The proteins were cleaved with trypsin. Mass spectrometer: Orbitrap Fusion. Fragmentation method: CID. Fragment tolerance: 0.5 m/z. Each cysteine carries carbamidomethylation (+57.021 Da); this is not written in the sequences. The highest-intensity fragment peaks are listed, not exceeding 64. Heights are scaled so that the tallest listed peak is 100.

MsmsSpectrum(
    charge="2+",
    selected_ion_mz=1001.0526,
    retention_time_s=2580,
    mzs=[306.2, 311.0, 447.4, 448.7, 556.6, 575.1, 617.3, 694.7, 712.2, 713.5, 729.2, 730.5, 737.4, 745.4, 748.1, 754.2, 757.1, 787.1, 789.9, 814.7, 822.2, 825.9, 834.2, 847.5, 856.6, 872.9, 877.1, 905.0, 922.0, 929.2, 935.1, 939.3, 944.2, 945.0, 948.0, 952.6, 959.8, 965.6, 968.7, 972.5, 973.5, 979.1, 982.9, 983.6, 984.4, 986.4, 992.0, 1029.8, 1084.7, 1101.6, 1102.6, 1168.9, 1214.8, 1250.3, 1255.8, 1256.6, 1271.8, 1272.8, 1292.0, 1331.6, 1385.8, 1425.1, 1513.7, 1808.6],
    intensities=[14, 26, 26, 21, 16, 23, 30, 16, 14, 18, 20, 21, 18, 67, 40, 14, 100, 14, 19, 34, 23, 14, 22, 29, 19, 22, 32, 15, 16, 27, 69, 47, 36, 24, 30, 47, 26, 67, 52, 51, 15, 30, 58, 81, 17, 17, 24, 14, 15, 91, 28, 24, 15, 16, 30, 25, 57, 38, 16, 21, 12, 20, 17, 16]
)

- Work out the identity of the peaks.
  y(4)	447.4
y(7)	745.4
y(9)	972.5
y(10)	1101.6
y(11)	1214.8
y(12)	1271.8
y(14)(2+)	757.1
y(15)(2+)	814.7
y(17)(2+)	922.0
b(6)	617.3
b(7)	730.5
b(12)	1256.6
prec-H2O(2+)	992.0
y(9)+i	973.5
y(10)+i	1102.6
y(12)+i	1272.8

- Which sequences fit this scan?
  1) TGNTDKLGLENIGLKANSR [99%]

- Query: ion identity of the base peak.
  Ion: y(14)(2+). m/z: 757.1. Corresponds to the last 14 residues (KLGLENIGLKANSR), charge 2+.

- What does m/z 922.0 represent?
  The peak at m/z 922.0 is assigned to y(17)(2+), which represents the last 17 residues (NTDKLGLENIGLKANSR), charge 2+.